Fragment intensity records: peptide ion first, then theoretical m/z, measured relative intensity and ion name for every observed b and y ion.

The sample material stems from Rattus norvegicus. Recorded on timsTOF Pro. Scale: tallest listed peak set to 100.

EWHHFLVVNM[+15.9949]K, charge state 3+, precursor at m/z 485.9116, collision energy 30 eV
	294.15(73.1) (y2)
	369.16(50.4) (b5^2+)
	408.19(37.8) (y3)
	425.70(48.7) (b6^2+)
	453.19(84.0) (b3)
	507.26(100.0) (y4)
	570.80(57.1) (y9^2+)
	590.25(68.1) (b4)
	606.33(62.2) (y5)
	655.31(48.7) (b10^2+)
	719.41(82.4) (y6)
	737.32(48.7) (b5)
	850.40(52.9) (b6)
	866.48(31.1) (y7)
	949.47(56.3) (b7)
	1003.54(33.6) (y8)

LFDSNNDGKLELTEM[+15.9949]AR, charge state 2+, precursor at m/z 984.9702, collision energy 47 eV
	522.23(100.0) (y4)
	623.28(36.4) (y5)
	736.37(61.4) (y6)
	806.33(70.5) (b7)
	865.41(64.8) (y7)
	991.45(50.0) (b9)
	1278.64(89.8) (y11)

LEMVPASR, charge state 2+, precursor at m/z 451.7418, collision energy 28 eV
	243.13(79.8) (b2)
	333.19(61.7) (y3)
	374.17(53.2) (b3)
	430.24(95.8) (y4)
	529.31(100.0) (y5)
	660.35(95.8) (y6)
	789.39(69.1) (y7)

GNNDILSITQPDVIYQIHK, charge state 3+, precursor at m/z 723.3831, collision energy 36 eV
	401.14(48.8) (b4)
	450.77(62.1) (y7^2+)
	514.23(33.7) (b5)
	525.31(51.2) (y4)
	556.81(100.0) (y9^2+)
	627.31(31.9) (b6)
	688.38(28.3) (y5)
	771.42(44.6) (y13^2+)
	801.46(24.1) (y6)
	827.43(45.2) (b8)
	827.96(46.4) (y14^2+)
	884.50(46.4) (y15^2+)
	928.47(28.9) (b9)
	942.02(37.4) (y16^2+)
	1112.61(14.5) (y9)

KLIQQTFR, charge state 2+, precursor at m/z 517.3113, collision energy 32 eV
	242.19(43.5) (b2)
	355.27(46.9) (b3)
	423.24(33.8) (y3)
	551.29(30.3) (y4)
	679.35(89.6) (y5)
	712.44(42.1) (b6)
	792.44(100.0) (y6)
	859.50(25.5) (b7)
	905.52(50.3) (y7)

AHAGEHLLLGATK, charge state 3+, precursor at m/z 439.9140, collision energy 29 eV
	248.16(26.9) (y2)
	280.14(53.8) (b3)
	302.14(80.0) (b6^2+)
	319.20(58.6) (y3)
	337.16(49.7) (b4)
	358.68(77.2) (b7^2+)
	376.22(42.1) (y4)
	415.22(96.5) (b8^2+)
	426.77(40.7) (y8^2+)
	466.20(23.4) (b5)
	489.30(53.8) (y5)
	491.29(100.0) (y9^2+)
	500.27(41.4) (b10^2+)
	555.32(51.0) (y11^2+)
	602.39(24.8) (y6)
	603.26(48.3) (b6)
	715.47(17.9) (y7)
	942.52(34.5) (b9)
	1038.59(35.9) (y10)

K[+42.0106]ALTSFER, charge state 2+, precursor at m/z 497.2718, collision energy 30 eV
	355.23(50.9) (b3)
	451.23(20.4) (y3)
	456.28(56.3) (b4)
	538.26(19.8) (y4)
	639.31(100.0) (y5)
	690.38(31.7) (b6)
	752.39(82.6) (y6)
	819.42(41.9) (b7)
	823.43(39.5) (y7)

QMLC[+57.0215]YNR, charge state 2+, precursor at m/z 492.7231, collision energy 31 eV
	260.11(16.9) (b2)
	289.16(32.2) (y2)
	452.23(19.6) (y3)
	612.26(100.0) (y4)
	725.34(69.9) (y5)
	810.33(26.2) (b6)
	856.38(33.7) (y6)

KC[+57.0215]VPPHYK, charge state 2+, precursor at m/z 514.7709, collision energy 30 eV
	447.24(65.5) (y3)
	544.29(73.8) (y4)
	641.34(100.0) (y5)
	719.37(84.5) (b6)
	740.41(33.3) (y6)
	882.43(47.6) (b7)
	900.44(52.4) (y7)

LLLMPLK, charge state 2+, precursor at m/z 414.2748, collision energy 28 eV
	227.18(24.1) (b2)
	260.20(19.1) (y2)
	340.26(15.4) (b3)
	357.25(100.0) (y3)
	488.29(66.8) (y4)
	601.37(66.8) (y5)
	714.46(38.8) (y6)

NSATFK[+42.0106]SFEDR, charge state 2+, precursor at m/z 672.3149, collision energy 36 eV
	202.08(100.0) (b2)
	290.15(55.6) (y2)
	374.17(74.5) (b4)
	419.19(88.9) (y3)
	566.26(88.9) (y4)
	653.29(93.3) (y5)
	691.34(83.3) (b6)
	778.37(28.9) (b7)
	823.39(74.5) (y6)
	970.46(87.8) (y7)
	1054.48(48.9) (b9)
	1071.51(83.3) (y8)
	1142.55(44.4) (y9)
	1229.58(72.2) (y10)

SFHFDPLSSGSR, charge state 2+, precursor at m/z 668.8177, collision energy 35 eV
	372.17(65.6) (b3)
	493.24(85.4) (y5)
	519.24(53.1) (b4)
	634.26(100.0) (b5)
	703.37(86.5) (y7)
	731.31(40.6) (b6)
	818.40(100.0) (y8)
	844.40(51.0) (b7)
	965.47(20.8) (y9)
	1102.53(38.5) (y10)

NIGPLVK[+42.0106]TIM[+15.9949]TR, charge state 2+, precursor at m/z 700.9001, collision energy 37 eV
	228.13(67.6) (b2)
	276.17(100.0) (y2)
	382.21(51.1) (b4)
	423.20(67.6) (y3)
	495.29(38.8) (b5)
	536.29(41.7) (y4)
	594.36(30.2) (b6)
	637.33(25.9) (y5)
	764.47(29.5) (b7)
	807.44(58.3) (y6)
	906.51(48.2) (y7)
	1019.59(43.2) (y8)
	1116.64(45.3) (y9)
	1173.67(13.0) (y10)

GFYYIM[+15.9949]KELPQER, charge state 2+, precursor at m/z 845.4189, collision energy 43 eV
	368.16(39.2) (b3)
	529.27(100.0) (y4)
	531.22(37.8) (b4)
	642.36(70.6) (y5)
	644.31(80.4) (b5)
	771.40(30.8) (y6)
	791.34(7.7) (b6)
	1046.53(53.9) (y8)
	1048.48(47.6) (b8)
	1161.56(16.1) (b9)